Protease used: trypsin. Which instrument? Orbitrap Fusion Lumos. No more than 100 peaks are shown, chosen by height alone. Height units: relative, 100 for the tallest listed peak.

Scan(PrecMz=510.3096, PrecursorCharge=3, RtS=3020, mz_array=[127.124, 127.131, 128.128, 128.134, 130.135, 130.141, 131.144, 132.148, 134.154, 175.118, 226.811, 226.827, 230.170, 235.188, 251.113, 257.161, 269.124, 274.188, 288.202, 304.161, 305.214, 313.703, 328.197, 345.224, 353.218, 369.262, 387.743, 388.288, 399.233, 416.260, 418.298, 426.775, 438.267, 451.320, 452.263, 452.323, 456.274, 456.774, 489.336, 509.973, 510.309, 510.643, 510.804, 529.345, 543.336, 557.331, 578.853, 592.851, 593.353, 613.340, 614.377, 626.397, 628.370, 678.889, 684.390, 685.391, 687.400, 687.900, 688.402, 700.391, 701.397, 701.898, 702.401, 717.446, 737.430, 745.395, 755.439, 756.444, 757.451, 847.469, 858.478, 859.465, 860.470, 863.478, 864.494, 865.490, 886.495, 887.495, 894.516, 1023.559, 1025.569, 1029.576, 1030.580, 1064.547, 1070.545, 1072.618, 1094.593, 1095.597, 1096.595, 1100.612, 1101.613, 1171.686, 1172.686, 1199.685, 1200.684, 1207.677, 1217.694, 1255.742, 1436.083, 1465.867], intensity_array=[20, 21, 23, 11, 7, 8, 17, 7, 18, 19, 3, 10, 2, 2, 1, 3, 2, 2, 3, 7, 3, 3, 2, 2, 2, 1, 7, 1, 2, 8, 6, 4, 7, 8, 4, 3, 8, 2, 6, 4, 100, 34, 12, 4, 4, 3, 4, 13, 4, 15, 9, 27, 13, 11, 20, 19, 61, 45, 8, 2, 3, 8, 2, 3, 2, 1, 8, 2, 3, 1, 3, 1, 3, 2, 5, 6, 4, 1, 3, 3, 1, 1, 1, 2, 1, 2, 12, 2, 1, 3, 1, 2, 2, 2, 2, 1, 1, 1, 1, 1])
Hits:
1. (+304.21)-LAEREPIAAVR - firm
PTMs: a TMTpro tag on the N-terminus | Theoretical neutral mass: 1527.9058 Da | Backbone bonds with an ion: 10 of 10 | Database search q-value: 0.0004 | Measured neutral mass: 1527.907 Da | Residues the ladder does not order: none
Annotated peaks:
127.124,reporter ion
127.131,reporter ion
128.128,reporter ion
128.134,reporter ion
130.135,reporter ion
130.141,reporter ion
131.144,reporter ion
132.148,reporter ion
134.154,reporter ion
175.118,y1
257.161,y2-NH3
274.188,y2
305.214,whole tag
313.703,y6++
328.197,y3-NH3
345.224,y3
353.218,int PIAA
387.743,b4++
399.233,y4-NH3
416.260,y4
418.298,b1
452.263,b5++
456.274,y8++
456.774,y8++ isotope
489.336,b2
510.309,prec+++
510.643,prec+++ isotope
529.345,y5
557.331,b7++
592.851,b8++
593.353,b8++ isotope
626.397,y6
628.370,b9++
737.430,y7-H2O
755.439,y7
756.444,y7 isotope
757.451,b4-NH3
886.495,b5-NH3
887.495,b5-NH3 isotope
894.516,y8-NH3
1023.559,y9-NH3
1094.593,y10-NH3
1095.597,y10-NH3 isotope
1096.595,y10-NH3 2nd isotope
1255.742,b9